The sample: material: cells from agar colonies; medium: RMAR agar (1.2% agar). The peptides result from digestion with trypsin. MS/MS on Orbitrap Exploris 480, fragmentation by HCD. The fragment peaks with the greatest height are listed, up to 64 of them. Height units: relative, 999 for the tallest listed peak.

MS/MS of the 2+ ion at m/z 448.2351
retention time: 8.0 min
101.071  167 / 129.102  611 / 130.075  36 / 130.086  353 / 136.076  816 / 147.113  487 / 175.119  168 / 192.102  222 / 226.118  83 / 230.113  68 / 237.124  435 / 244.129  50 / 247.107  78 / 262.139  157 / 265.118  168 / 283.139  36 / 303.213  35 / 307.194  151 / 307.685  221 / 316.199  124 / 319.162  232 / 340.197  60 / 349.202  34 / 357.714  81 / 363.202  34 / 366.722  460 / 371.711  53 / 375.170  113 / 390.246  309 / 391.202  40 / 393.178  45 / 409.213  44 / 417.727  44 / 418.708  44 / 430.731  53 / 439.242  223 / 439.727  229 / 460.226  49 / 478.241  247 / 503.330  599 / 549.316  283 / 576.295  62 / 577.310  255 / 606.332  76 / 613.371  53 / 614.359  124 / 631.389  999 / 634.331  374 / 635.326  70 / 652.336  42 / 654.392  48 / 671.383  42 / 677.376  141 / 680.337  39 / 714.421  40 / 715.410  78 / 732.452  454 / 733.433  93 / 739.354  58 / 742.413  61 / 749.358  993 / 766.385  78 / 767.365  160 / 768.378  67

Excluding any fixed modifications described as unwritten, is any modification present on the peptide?
The answer is no.

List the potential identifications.
RYASVGDK
Match confidence: 0.99
Not ruled out: none in contention

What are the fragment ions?
129.102 = y1-H2O, 130.086 = y1-NH3, 136.076 = Y immonium, 147.113 = y1, 244.129 = y2-H2O, 262.139 = y2, 319.162 = y3, 460.226 = b4-H2O, 478.241 = b4, 549.316 = a5, 576.295 = y6, 577.310 = b5, 606.332 = a6, 634.331 = b6, 749.358 = b7
Probably co-isolated: YTQLSKR/2 at m/z 448.25, with 175.119 = y1, 265.118 = b2, 303.213 = y2, 390.246 = y3, 393.178 = b3, 503.330 = y4, 631.389 = y5